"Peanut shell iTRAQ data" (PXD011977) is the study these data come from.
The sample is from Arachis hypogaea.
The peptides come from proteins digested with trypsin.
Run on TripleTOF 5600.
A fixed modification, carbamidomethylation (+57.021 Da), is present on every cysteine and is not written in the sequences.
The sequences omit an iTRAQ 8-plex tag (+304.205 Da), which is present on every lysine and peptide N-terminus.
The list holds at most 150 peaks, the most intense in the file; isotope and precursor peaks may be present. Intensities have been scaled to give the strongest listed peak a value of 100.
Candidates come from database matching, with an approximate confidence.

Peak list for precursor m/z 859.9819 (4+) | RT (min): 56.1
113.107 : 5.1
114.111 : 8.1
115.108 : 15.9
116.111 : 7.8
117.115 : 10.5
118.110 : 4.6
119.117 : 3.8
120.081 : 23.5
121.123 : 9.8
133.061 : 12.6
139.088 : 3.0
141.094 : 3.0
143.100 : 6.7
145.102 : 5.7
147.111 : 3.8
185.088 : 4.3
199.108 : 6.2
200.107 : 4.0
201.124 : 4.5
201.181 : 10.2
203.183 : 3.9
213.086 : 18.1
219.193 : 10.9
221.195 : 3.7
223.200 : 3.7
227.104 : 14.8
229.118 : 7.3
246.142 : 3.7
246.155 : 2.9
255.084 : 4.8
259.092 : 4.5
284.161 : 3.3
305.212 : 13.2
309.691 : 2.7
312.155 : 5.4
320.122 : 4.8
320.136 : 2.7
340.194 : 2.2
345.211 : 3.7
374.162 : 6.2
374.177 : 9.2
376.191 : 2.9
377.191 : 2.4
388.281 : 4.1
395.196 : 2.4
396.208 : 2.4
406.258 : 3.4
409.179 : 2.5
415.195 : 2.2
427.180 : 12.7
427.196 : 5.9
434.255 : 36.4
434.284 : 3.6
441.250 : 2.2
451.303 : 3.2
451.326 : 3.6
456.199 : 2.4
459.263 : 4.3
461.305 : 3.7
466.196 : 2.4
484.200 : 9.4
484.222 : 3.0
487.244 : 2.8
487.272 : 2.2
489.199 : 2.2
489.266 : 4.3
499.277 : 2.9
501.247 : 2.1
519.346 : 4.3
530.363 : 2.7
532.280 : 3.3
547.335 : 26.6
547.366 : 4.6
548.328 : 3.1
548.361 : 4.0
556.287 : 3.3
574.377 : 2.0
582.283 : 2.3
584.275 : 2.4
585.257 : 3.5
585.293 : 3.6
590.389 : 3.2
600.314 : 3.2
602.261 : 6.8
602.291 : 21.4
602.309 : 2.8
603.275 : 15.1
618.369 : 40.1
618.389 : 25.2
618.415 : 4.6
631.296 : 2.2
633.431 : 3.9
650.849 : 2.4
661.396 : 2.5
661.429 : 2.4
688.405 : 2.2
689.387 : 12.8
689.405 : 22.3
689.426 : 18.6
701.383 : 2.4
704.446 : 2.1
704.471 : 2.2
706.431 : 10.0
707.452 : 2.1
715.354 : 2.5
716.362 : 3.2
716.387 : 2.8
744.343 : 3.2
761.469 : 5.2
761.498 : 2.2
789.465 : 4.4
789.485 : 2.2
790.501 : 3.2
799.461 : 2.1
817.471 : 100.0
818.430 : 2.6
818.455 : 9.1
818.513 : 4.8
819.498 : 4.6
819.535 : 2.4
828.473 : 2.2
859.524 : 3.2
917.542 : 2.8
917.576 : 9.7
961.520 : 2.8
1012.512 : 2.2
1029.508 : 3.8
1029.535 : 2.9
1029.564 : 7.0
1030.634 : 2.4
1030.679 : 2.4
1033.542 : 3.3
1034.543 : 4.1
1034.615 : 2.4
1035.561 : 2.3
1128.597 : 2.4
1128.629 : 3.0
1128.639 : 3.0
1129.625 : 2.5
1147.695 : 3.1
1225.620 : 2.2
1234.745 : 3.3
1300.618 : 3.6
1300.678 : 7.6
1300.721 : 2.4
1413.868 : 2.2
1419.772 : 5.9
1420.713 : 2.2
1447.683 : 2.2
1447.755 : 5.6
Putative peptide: ELAAQPDVDGFLVGGASLKPEFIDIIN (confidence 0.90)
Chemical formula: C143[13C]14H250N36[15N]2O47; Precursor mass error: +6.8 ppm; Backbone bonds with an ion: 11 of 26; Observed mass: 3435.898 Da
Ions assigned: 113.107 is reporter; 114.111 is reporter; 115.108 is reporter; 116.111 is reporter; 117.115 is reporter; 118.110 is reporter; 119.117 is reporter; 121.123 is reporter; 133.061 is y1+; 229.118 is y2-NH3+; 246.142 is y2+; 305.212 is whole tag; 312.155 is internal PDV; 320.122 is internal DGF; 406.258 is a1+; 427.180 is internal PDVD; 434.255 is b1+; 484.200 is internal PDVDG; 519.346 is a2+; 547.335 is b2+; 590.389 is a3+; 618.369 is b3+; 688.405 is y9-NH3++; 689.405 is b4+; 716.387 is y6-H2O+; 799.461 is b5-H2O+; 817.471 is b5+; 1012.512 is b7-NH3+; 1029.564 is b7+; 1128.629 is b8+; 1129.625 is b8+ M+1; 1225.620 is b9-H2O+; 1300.678 is b10+; 1447.755 is b11+